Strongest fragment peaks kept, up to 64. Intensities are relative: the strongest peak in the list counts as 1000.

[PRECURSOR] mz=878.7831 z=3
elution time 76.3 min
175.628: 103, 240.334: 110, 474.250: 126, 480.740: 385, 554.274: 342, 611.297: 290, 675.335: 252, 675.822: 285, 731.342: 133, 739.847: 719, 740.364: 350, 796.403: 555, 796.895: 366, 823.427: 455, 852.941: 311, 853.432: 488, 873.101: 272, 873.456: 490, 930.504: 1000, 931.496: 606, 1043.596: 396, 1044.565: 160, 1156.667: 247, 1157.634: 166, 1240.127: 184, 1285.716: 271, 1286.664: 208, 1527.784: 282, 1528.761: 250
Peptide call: [TMTpro]-NFAADHFNQEILPVFLNANR
Estimated probability: 90%
Chemical formula: C114[13C]7H181N31[15N]2O33
Calculated monoisotopic mass: 2633.3675 Da
Mass error: -15.2 ppm
Matched intensity: 59%
Bonds covered: 9 of 19
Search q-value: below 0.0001
Observed mass: 2633.327 Da
Residues the ladder does not order: N1-D5, P13-L16, N17-R20
Marked peaks: 474.250 (y4), 930.504 (y8), 1043.596 (y9 +L), 1156.667 (y10 +I), 1285.716 (y11 +E), 823.427 (b5), 480.740 (b6²⁺ +H), 554.274 (b7²⁺ +F), 611.297 (b8²⁺ +N), 675.335 (b9²⁺ +Q), 739.847 (b10²⁺ +E), 796.403 (b11²⁺ +I), 852.941 (b12²⁺ +L), 731.342 (b10-NH3²⁺), 873.101 (prec-NH3³⁺)

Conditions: The study covers Homo sapiens and Bos taurus. The sample: strain: Expi293; material: cell line tryptic peptides; treatment: Tris quench. Digestion of the proteins employed trypsin. These are HCD spectra acquired on Orbitrap Ascend.